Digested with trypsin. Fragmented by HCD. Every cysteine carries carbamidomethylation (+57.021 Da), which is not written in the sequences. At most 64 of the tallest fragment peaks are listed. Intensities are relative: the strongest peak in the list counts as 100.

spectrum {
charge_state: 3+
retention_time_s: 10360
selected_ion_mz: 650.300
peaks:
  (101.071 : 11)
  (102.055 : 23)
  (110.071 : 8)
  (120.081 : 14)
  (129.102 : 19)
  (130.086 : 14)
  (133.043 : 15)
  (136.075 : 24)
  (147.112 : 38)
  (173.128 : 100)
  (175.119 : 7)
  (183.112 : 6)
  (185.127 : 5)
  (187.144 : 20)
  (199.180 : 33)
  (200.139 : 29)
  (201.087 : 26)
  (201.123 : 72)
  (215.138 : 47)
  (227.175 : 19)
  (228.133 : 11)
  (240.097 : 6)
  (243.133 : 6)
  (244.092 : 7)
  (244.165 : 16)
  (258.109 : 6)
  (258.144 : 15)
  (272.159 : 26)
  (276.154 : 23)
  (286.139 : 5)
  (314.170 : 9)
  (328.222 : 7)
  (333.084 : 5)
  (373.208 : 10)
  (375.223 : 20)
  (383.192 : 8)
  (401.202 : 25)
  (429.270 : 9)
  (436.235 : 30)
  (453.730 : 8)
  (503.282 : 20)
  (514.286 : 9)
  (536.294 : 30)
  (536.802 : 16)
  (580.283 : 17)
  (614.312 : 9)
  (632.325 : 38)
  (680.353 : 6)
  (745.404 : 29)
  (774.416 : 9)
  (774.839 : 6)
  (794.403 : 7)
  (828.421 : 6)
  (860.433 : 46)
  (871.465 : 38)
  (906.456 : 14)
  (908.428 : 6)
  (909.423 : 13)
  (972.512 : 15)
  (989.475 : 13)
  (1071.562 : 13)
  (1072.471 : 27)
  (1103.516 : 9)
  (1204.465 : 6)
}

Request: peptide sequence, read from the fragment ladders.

Precursor record: m/z 650.300 | charge 3+ | neutral mass 1947.878 Da.

y ladder from the C-terminus, baseline water + proton = 19.018:
y1 147.112: +128.094 = K
y2 276.154: +129.042 = E
y3 375.223: +99.069 = V
y4 503.282: +128.059 = Q
y5 632.325: +129.043 = E
y6 745.404: +113.079 = L/I
y7 860.433: +115.029 = D
y8 989.475: +129.042 = E
y9 1103.516: +114.041 = N
From the final y ion to the whole peptide (MH+): 845.37 = an unread stretch

b ladder, starting at 1.007 for a proton, read from the N-terminus:
b2 201.123: +200.116 = a gap (could be L/I + S, or T + V, in either order)
b3 272.159: +71.036 = A
b4 401.202: +129.043 = E
b5 514.286: +113.084 = L/I
b ion 1204.465: +690.179 = an unread stretch

The complement of y 1103.516 lies 332.09 from b 514.286: an unread stretch

That gives {200.116}AEL{332.09}NEDLEQVEK; these steps do not settle the rest. L = Leu or Ile.

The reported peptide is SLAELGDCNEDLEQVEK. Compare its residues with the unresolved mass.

200.116: SL, 200.116 by calculation
332.09: GDC(cam), 332.079 by calculation
Calculated mass 1947.873 Da; observed 1947.878 Da.

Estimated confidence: 0.99
Peak assignments:
  101.071 imm(Q)
  102.055 imm(E)
  129.102 y1-H2O
  130.086 y1-NH3
  133.043 imm(C(cam))
  147.112 y1
  173.128 a2
  183.112 b2-H2O
  185.127 internal LA
  200.139 internal QV-CO
  201.087 internal AE
  201.123 b2
  215.138 internal EL-CO
  228.133 internal QV
  240.097 internal EQ-H2O
  243.133 internal EL
  244.092 internal NE
  244.165 a3
  258.109 internal EQ
  258.144 y2-H2O
  272.159 b3
  276.154 y2
  286.139 internal LGD
  314.170 internal LAE
  333.084 internal GDC
  373.208 y6++
  375.223 y3
  383.192 b4-H2O
  401.202 b4
  503.282 y4
  514.286 b5
  614.312 y5-H2O
  632.325 y5
  745.404 y6
  774.839 y13++
  860.433 y7
  989.475 y8
  1103.516 y9
  1204.465 b11